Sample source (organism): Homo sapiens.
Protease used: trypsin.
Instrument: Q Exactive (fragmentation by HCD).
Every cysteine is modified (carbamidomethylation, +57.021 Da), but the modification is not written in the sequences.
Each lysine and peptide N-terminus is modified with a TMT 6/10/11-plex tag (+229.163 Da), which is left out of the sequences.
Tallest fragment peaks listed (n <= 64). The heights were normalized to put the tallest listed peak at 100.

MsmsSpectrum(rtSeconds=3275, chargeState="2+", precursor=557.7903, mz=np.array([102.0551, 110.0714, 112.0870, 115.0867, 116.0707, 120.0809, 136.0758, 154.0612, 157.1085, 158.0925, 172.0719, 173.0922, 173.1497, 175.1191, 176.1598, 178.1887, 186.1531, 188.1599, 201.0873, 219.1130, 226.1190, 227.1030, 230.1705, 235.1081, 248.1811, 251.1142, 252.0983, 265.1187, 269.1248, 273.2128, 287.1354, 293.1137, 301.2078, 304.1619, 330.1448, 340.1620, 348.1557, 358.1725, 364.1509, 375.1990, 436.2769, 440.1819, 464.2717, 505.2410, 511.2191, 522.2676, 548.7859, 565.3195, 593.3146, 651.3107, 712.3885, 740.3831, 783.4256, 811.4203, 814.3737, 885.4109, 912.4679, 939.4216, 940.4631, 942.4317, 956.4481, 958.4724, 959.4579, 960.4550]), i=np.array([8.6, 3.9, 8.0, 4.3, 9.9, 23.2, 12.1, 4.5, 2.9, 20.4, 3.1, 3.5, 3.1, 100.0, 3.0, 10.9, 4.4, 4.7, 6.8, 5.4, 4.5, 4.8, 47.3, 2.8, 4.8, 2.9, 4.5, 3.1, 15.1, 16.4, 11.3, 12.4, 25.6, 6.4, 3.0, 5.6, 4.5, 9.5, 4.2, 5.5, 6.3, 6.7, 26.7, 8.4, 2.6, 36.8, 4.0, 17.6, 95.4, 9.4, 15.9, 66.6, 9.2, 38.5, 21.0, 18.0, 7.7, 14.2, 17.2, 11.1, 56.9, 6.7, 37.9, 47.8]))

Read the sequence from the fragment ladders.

The precursor ion (m/z 557.7903, charge 2+) has a neutral mass of 1113.566 Da.

With water plus a proton (19.018) as the starting point, the y ladder from the C-terminus reads:
y1 175.1191: +156.1013 = R
y2 304.1619: +129.0428 = E
y3 375.1990: +71.0371 = A
y4 522.2676: +147.0686 = F
y5 651.3107: +129.0431 = E
y6 814.3737: +163.0630 = Y
Gap from the last y ion to MH+: 300.20 = A with the terminal +229.16

Stepping through the b ions from the N-terminus, beginning from a proton (1.007):
b1 301.2078: +300.2005 = A with the terminal +229.16
b2 464.2717: +163.0639 = Y
b3 593.3146: +129.0429 = E
b4 740.3831: +147.0685 = F
b5 811.4203: +71.0372 = A
b6 940.4631: +129.0428 = E
Beyond the last b ion, up to the whole peptide (MH+, less water): 156.10 = R

The matching sequence is AYEFAER, which has a calculated mass of 1113.566 Da.

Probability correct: 0.99
Annotated peaks: 102.0551 (immonium E) | 112.0870 (immonium R-NH3) | 120.0809 (immonium F) | 136.0758 (immonium Y) | 157.1085 (y(1)-H2O) | 158.0925 (y(1)-NH3) | 173.0922 (internal AE-CO) | 175.1191 (y(1)) | 201.0873 (internal AE) | 219.1130 (internal FA) | 230.1705 (tag ion) | 265.1187 (internal YE-CO) | 273.2128 (a(1)) | 287.1354 (y(2)-NH3) | 293.1137 (internal YE) | 301.2078 (b(1)) | 304.1619 (y(2)) | 330.1448 (internal EFA-H2O) | 348.1557 (internal EFA) | 358.1725 (y(3)-NH3) | 375.1990 (y(3)) | 436.2769 (a(2)) | 440.1819 (internal YEF) | 464.2717 (b(2)) | 505.2410 (y(4)-NH3) | 511.2191 (internal YEFA) | 522.2676 (y(4)) | 548.7859 (p-H2O^2) | 565.3195 (a(3)) | 593.3146 (b(3)) | 651.3107 (y(5)) | 712.3885 (a(4)) | 740.3831 (b(4)) | 783.4256 (a(5)) | 811.4203 (b(5)) | 814.3737 (y(6)) | 912.4679 (a(6)) | 940.4631 (b(6))